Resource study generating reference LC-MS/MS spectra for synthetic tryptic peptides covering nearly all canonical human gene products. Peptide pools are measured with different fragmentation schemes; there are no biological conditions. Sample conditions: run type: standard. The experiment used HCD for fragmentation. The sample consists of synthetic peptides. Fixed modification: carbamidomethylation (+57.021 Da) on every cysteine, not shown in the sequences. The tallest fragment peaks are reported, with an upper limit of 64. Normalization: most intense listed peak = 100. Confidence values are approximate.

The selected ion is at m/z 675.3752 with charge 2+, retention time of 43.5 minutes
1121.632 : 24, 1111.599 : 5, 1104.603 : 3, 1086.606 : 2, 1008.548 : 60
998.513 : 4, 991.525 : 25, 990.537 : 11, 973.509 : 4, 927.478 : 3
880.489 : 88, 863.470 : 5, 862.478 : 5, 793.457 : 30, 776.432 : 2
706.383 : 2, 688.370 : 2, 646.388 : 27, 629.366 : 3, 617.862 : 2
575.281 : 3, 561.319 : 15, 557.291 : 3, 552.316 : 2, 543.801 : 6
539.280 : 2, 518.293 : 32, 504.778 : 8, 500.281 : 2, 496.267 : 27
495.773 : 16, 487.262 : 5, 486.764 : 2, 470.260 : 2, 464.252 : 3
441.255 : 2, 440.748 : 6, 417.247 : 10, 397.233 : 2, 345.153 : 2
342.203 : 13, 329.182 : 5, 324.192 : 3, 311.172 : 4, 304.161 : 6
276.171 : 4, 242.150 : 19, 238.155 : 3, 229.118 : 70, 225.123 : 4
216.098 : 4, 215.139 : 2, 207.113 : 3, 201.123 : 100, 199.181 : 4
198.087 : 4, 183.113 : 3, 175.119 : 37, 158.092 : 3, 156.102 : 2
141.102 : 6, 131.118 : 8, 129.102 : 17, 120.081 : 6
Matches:
- DIIQSFKTLER | very strong
Elemental formula: C60H100N16O19
Share of listed intensity explained: 88%
Marked peaks: 120.08 imm(F), 158.09 y(1)-NH3, 175.12 y(1), 198.09 internal QS-H2O, 201.12 a(2), 215.14 internal TL, 216.10 internal QS, 229.12 b(2), 242.15 internal IQ, 276.17 internal FK, 304.16 y(2), 311.17 internal IQS-H2O, 324.19 b(3)-H2O, 329.18 internal IQS, 342.20 b(3), 397.23 y(6) 2+, 417.25 y(3), 440.75 y(7) 2+, 464.25 internal SFKT, 470.26 b(4), 495.77 y(8)-H2O 2+, 496.27 y(8)-NH3 2+, 500.28 y(4)-H2O, 504.78 y(8) 2+, 518.29 y(4), 539.28 b(5)-H2O, 552.32 y(9)-H2O 2+, 557.29 b(5), 561.32 y(9) 2+, 617.86 y(10) 2+, 629.37 y(5)-NH3, 646.39 y(5), 776.43 y(6)-NH3, 793.46 y(6), 862.48 y(7)-H2O, 863.47 y(7)-NH3, 880.49 y(7), 990.54 y(8)-H2O, 991.53 y(8)-NH3, 1008.55 y(8), 1104.60 y(9)-NH3, 1121.63 y(9)